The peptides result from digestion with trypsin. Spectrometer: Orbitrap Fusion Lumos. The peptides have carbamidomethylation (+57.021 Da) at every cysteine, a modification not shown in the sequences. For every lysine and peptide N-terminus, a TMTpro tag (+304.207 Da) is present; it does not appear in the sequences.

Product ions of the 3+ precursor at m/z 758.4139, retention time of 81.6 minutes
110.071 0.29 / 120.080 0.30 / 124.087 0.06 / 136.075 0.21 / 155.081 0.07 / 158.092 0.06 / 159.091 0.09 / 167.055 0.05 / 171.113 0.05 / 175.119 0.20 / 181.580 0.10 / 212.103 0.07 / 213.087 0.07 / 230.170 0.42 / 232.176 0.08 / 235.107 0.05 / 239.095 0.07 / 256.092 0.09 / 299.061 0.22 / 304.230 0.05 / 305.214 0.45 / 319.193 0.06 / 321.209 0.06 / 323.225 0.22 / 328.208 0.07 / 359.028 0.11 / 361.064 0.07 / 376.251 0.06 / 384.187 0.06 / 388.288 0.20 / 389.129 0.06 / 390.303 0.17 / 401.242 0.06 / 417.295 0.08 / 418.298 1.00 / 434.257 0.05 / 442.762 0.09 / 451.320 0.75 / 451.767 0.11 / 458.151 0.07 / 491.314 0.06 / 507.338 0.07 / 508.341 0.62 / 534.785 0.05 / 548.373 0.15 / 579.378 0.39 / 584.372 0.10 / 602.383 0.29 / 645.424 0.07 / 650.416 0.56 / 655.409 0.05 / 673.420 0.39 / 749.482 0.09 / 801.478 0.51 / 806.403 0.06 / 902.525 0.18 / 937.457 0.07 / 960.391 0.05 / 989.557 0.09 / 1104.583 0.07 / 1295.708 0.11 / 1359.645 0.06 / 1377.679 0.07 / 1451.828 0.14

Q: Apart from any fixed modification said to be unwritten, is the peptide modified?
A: Yes. To report: deamidation on N8.

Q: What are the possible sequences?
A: LPSAQTSN(+0.98)GTDFVAAGK
Conf.: 98%

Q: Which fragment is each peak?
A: b1+ at 418.298; y1+ at 451.320; y2+ at 508.341; y4+ at 650.416; b5+ at 801.478; whole tag at 305.214; y3+ at 579.378; b4+ at 673.420; imm(F) at 120.080; b3+ at 602.383; b6+ at 902.525; a1+ at 390.303; b3-H2O+ at 584.372; b7+ at 989.557; y5+ at 749.482; b11+ at 1377.679; a4+ at 645.424; b8+ at 1104.583; int. PSAQ at 384.187; y2-NH3+ at 491.314; int. N(+0.98)GTD at 389.129; b4-H2O+ at 655.409; int. VA at 171.113

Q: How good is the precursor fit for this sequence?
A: A theoretical m/z of 758.4138 puts the error at +0.1 ppm.